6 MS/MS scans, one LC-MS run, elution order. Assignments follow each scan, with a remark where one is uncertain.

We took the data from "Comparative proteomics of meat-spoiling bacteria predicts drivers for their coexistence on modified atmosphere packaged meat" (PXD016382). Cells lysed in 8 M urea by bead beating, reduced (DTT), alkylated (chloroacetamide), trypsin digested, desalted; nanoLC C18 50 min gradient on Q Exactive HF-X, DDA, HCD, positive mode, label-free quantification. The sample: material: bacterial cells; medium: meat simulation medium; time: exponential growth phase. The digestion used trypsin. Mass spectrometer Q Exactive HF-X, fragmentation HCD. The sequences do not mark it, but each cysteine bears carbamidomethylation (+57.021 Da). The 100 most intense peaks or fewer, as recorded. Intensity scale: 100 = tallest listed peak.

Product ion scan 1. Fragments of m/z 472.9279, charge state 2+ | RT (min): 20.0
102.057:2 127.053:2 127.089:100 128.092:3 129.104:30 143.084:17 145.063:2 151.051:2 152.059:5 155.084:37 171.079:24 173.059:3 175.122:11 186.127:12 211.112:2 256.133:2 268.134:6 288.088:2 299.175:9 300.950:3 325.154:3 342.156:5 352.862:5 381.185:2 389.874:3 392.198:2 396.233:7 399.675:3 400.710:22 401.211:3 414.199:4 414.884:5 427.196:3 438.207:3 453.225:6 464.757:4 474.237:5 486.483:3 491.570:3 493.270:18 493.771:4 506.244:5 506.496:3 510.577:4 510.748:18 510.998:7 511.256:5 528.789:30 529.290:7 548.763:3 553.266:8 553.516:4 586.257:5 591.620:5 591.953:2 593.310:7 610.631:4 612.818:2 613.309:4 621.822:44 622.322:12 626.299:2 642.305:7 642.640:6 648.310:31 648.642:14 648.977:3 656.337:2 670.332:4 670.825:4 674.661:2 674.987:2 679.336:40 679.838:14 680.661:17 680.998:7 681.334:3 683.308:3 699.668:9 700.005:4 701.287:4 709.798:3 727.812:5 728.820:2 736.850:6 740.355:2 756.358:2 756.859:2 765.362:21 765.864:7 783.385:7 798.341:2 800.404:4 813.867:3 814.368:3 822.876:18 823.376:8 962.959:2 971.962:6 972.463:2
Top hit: unassigned

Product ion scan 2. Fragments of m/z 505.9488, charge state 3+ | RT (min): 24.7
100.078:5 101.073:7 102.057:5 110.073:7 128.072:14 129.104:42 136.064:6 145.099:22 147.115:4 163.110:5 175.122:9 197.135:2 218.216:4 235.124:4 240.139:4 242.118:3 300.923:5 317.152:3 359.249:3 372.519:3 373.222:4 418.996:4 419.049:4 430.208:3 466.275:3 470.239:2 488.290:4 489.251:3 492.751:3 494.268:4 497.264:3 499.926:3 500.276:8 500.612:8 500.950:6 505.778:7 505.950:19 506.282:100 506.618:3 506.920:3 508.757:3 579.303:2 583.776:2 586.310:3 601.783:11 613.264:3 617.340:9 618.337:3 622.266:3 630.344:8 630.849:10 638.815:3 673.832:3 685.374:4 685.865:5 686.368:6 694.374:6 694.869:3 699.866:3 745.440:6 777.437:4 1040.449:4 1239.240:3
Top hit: unassigned

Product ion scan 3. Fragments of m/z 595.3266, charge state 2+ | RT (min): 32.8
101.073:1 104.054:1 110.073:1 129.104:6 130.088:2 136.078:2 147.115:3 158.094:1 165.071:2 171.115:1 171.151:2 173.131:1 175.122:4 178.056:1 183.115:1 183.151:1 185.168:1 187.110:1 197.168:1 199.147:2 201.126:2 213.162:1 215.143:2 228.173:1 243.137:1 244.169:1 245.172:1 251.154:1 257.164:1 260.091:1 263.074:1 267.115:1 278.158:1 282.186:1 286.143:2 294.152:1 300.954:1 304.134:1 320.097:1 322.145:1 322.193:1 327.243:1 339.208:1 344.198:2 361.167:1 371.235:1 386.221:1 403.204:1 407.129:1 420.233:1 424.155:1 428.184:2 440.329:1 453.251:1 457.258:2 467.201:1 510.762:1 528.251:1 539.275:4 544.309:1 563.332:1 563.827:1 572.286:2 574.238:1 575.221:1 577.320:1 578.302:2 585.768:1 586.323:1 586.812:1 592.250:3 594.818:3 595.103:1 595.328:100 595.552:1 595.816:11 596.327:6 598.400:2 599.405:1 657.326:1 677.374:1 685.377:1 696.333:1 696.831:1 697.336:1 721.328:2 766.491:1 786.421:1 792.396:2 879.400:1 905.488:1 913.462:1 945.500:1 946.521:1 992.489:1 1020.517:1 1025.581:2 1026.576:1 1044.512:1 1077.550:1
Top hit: unassigned

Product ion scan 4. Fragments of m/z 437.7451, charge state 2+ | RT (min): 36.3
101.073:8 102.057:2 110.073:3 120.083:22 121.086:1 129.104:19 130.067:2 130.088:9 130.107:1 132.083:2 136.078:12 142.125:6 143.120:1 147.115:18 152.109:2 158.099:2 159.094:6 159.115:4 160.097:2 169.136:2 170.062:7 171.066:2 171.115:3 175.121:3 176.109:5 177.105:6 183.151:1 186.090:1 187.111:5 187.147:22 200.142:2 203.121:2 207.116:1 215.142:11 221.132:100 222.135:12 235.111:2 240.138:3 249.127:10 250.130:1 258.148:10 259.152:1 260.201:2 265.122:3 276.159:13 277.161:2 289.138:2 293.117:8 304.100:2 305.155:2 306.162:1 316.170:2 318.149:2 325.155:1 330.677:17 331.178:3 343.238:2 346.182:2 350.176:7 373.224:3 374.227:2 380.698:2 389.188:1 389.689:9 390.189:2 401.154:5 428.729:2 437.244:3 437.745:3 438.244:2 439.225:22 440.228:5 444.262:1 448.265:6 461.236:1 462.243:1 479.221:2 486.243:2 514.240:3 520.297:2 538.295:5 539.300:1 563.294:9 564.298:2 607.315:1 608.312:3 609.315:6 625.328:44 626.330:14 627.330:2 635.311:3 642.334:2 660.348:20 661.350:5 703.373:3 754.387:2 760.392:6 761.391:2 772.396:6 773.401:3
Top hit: no reliable match

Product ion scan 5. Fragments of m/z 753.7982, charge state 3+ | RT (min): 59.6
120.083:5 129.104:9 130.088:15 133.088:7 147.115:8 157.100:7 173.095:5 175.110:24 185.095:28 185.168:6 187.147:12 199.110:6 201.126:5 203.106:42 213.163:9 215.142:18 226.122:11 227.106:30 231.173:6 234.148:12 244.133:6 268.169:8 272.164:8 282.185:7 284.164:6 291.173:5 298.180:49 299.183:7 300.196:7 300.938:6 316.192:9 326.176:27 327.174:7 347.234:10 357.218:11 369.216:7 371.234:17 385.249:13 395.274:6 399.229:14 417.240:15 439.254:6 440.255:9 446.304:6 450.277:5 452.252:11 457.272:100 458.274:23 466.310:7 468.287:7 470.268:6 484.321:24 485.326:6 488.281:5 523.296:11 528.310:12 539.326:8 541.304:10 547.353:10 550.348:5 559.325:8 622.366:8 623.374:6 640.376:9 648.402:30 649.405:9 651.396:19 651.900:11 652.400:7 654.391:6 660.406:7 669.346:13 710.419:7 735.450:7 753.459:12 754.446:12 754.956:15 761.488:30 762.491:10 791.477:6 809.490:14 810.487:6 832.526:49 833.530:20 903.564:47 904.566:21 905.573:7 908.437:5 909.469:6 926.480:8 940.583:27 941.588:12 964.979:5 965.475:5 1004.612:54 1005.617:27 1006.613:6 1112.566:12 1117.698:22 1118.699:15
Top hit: no peptide assigned

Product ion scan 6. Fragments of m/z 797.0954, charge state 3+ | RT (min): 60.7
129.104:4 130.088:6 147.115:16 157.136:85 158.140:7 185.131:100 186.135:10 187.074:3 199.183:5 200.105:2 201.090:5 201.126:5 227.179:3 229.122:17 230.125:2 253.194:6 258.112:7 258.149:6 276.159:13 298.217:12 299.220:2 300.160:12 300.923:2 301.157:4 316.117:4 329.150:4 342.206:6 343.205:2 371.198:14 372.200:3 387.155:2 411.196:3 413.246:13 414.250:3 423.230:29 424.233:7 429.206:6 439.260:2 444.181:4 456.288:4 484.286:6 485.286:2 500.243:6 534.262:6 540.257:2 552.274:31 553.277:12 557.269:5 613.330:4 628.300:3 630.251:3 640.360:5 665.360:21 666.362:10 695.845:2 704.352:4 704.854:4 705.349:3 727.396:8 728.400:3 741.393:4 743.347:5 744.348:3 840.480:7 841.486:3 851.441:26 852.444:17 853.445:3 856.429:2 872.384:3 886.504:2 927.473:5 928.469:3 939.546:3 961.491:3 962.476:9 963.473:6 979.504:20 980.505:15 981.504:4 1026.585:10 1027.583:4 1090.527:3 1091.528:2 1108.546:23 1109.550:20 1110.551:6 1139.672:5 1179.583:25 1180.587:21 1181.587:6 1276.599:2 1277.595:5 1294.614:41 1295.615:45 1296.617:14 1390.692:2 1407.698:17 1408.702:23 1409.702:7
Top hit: none found